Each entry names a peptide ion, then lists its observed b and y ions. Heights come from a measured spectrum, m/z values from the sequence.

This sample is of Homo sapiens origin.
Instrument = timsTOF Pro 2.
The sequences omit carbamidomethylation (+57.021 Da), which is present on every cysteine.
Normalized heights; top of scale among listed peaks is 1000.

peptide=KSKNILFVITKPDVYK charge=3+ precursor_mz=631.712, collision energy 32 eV
375.21 : 1000 y6²⁺
409.24 : 634 y3
416.26 : 702 b7²⁺
458.27 : 500 b4
465.79 : 911 b8²⁺
482.28 : 702 y8²⁺
524.27 : 806 y4
531.81 : 522 y9²⁺
571.36 : 418 b5
572.86 : 664 b10²⁺
605.35 : 940 y10²⁺
621.32 : 769 y5
684.44 : 433 b6
685.43 : 589 b12²⁺
718.43 : 366 y12²⁺
742.95 : 687 b13²⁺
749.42 : 418 y6
775.45 : 425 y13²⁺
792.48 : 463 b14²⁺
831.51 : 993 b7
850.47 : 582 y7
883.02 : 537 y15²⁺
930.58 : 403 b8
963.55 : 582 y8
1043.66 : 702 b9
1062.62 : 396 y9
1144.71 : 664 b10
1209.69 : 134 y10
1272.80 : 634 b11
1322.77 : 642 y11

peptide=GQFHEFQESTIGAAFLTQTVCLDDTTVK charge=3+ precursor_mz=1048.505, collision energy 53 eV
246.18 : 720 y2
448.28 : 515 y4
563.30 : 758 y5
599.26 : 455 b5
652.80 : 515 b11²⁺
678.33 : 485 y6
681.31 : 871 b12²⁺
716.83 : 568 b13²⁺
746.33 : 341 b6
747.38 : 311 y13²⁺
752.35 : 583 b14²⁺
874.38 : 174 b7
932.95 : 1000 b17²⁺
951.45 : 439 y8
996.98 : 394 b18²⁺
1050.51 : 833 y9
1071.04 : 402 y20²⁺
1090.46 : 394 b9
1151.56 : 280 y10
1191.51 : 417 b10
1279.62 : 538 y11
1304.59 : 455 b11
1337.65 : 68 y24²⁺
1380.67 : 712 y12
1493.75 : 523 y13
1640.82 : 424 y14
1650.75 : 697 b15

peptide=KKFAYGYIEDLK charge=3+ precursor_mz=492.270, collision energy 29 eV
404.27 : 656 b3
475.30 : 956 b4
504.27 : 578 y4
617.35 : 667 y5
638.37 : 889 b5
837.44 : 1000 y7
858.45 : 411 b7
1000.50 : 100 y8

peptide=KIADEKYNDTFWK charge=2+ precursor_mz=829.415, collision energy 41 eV
333.19 : 197 y2
480.26 : 1000 y3
581.31 : 444 y4
685.39 : 789 b6
696.34 : 514 y5
1077.52 : 246 b9
1178.57 : 282 b10
1325.64 : 338 b11
1511.72 : 338 b12

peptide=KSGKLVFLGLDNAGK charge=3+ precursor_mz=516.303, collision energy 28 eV
275.17 : 433 y3
309.17 : 549 y6²⁺
389.21 : 405 y4
394.22 : 414 y8²⁺
401.25 : 135 b4
465.79 : 395 b9²⁺
504.24 : 595 y5
514.33 : 451 b5
579.85 : 419 b11²⁺
613.40 : 595 b6
617.33 : 460 y6
674.35 : 1000 y7
760.47 : 935 b7
787.43 : 716 y8
873.56 : 358 b8
930.58 : 363 b9
934.50 : 563 y9
1033.57 : 260 y10

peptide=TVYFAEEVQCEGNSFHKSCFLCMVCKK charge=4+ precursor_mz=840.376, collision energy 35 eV
364.19 : 838 b3
511.26 : 212 b4
582.29 : 197 b5
711.33 : 419 b6
730.85 : 541 y11²⁺
799.38 : 449 y12²⁺
840.38 : 1000 b7
939.45 : 263 b8
949.90 : 237 b16²⁺
1001.96 : 283 y16²⁺
1067.50 : 252 b9
1146.50 : 273 y18²⁺
1210.53 : 515 y19²⁺
1260.06 : 419 y20²⁺

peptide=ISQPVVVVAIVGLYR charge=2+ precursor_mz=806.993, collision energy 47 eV
508.29 : 810 y4
525.30 : 416 b5
720.44 : 438 y6
791.48 : 621 y7
890.55 : 1000 y8
989.61 : 759 y9
1088.68 : 423 y10
1284.80 : 511 y12
1499.89 : 314 y14

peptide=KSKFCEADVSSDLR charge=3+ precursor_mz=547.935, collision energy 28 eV
288.20 : 484 y2
344.23 : 516 b3
403.23 : 368 y3
426.21 : 755 b7²⁺
483.72 : 452 b8²⁺
490.26 : 793 y4
491.30 : 819 b4
533.26 : 632 b9²⁺
576.25 : 671 y10²⁺
576.77 : 677 b10²⁺
577.29 : 1000 y5
651.33 : 516 b5
676.36 : 761 y6
780.37 : 452 b6
791.39 : 600 y7
851.41 : 310 b7
862.43 : 465 y8
966.43 : 671 b8
991.47 : 271 y9